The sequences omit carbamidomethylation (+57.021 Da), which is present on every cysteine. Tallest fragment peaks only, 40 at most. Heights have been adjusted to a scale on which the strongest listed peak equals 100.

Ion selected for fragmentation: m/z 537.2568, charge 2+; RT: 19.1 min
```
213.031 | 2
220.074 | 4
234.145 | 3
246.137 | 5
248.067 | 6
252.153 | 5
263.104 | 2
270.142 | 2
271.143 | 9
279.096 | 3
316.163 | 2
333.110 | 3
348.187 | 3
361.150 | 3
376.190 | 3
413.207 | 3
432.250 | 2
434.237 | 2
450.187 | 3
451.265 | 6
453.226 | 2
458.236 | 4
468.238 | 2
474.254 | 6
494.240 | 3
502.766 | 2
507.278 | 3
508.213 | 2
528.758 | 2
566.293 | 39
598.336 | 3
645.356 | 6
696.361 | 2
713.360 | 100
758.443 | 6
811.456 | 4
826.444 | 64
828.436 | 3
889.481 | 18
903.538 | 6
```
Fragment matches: 451.265 [y3]; 566.293 [y4]; 713.360 [y5]; 826.444 [y6]; 248.067 [b2]; 361.150 [b3]; 434.237 [y3-NH3]; 220.074 [a2]; 263.104 [int. FD]
Match: SCLFDLYR, probability 99%
Modifications: only the fixed ones
Formula: C48H72N12O14S
Monoisotopic mass: 1072.5012 Da
Precursor error: -2.0 ppm
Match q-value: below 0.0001
From protein: Nitrogen permease regulator 2 (NPR2, P39923)
Protein positions: 436-443
Species: Saccharomyces cerevisiae
Measured neutral mass: 1072.499 Da
Residues whose order the peaks leave open: S1-C2, L6-R8

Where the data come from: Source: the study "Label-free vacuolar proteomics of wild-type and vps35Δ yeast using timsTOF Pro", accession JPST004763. Sampled organism(s): Saccharomyces cerevisiae. Recorded for this sample: strain: BY4741; material: isolated vacuoles; genotype: vps35 deletion; time: stationary phase. Protease for the digest: trypsin. Instrument of acquisition: timsTOF Pro.